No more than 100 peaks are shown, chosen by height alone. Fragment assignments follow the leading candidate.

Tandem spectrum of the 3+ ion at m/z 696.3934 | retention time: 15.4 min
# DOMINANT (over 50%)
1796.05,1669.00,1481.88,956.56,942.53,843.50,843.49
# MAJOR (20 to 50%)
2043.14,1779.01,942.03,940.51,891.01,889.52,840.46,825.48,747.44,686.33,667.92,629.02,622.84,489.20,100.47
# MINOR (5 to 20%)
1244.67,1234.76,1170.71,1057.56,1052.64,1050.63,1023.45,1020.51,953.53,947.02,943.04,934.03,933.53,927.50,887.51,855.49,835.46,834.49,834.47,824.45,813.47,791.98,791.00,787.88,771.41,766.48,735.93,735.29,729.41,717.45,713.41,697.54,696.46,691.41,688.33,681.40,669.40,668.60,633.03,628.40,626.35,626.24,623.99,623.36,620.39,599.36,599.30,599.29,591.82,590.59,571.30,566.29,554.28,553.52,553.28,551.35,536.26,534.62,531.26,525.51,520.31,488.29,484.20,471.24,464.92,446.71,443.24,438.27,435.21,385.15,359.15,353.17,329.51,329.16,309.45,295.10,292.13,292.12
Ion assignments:
1796.05: y16
843.49: y8
956.56: y9
1481.88: y13
489.20: b4-H2O
942.03: y17(2+)
1779.01: y16-NH3
889.52: y16-H2O(2+)
622.84: b10(2+)
825.48: y8-H2O
667.92: y12(2+)
566.29: b9(2+)
934.03: y17-NH3(2+) 13C
292.13: b2
729.41: y7-NH3
1244.67: b10
933.53: y17-NH3(2+)
438.27: int LPQV
834.49: y15(2+)
Peptide: [Carbamidomethyl]-FSQSVFHLKLPQVLSATK [speculative, 35%]; something unlisted [fair, 65%]

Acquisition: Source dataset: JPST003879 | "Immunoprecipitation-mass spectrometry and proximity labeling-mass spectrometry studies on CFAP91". The sample originates from Mus musculus. Experimental condition: method: nanoLC-MS/MS, timsTOF Pro. Digestion enzyme: trypsin.